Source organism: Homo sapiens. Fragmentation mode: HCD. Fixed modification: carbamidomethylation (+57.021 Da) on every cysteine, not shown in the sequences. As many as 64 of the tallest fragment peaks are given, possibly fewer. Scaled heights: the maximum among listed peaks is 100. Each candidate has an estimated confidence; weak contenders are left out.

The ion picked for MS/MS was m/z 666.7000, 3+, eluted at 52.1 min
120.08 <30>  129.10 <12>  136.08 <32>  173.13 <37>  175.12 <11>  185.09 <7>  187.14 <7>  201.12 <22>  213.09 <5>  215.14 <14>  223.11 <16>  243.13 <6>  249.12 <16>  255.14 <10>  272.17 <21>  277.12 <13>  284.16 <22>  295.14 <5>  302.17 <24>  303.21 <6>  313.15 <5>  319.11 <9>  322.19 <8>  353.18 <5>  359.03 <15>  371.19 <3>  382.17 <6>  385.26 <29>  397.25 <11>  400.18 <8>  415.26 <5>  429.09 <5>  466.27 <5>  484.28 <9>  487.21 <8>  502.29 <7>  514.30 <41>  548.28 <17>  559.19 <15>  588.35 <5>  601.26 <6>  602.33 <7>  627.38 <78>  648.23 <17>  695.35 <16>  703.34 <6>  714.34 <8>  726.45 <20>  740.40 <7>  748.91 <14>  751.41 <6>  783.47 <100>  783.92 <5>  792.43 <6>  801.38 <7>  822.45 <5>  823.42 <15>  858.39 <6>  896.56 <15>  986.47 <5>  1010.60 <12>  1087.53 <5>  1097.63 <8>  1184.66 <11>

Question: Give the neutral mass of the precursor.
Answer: Computed: 1997.078 Da. Method: (m/z − 1.00728) × 3.

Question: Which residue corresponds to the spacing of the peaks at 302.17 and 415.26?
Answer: Difference 113.09, in line with leucine or isoleucine (L/I) (residue mass 113.08).

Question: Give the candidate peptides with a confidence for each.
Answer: SLTLSPSQSSNLGVLELPR (very high, 99%)

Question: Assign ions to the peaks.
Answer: 173.13 is a2, 175.12 is y1, 185.09 is int(SP), 187.14 is int(LT-CO), 201.12 is b2, 215.14 is int(LT), 243.13 is int(LE), 255.14 is y2-NH3, 272.17 is y2, 284.16 is b3-H2O, 295.14 is int(PSQ-H2O), 302.17 is b3, 313.15 is int(PSQ), 385.26 is y3, 397.25 is b4-H2O, 400.18 is int(SPSQ), 415.26 is b4, 484.28 is b5-H2O, 502.29 is b5, 514.30 is y4, 601.26 is int(PSQSSN), 627.38 is y5, 726.45 is y6, 740.40 is y14-NH3^2, 748.91 is y14^2, 783.47 is y7, 783.92 is y15-NH3^2, 792.43 is y15^2, 896.56 is y8, 1010.60 is y9, 1097.63 is y10, 1184.66 is y11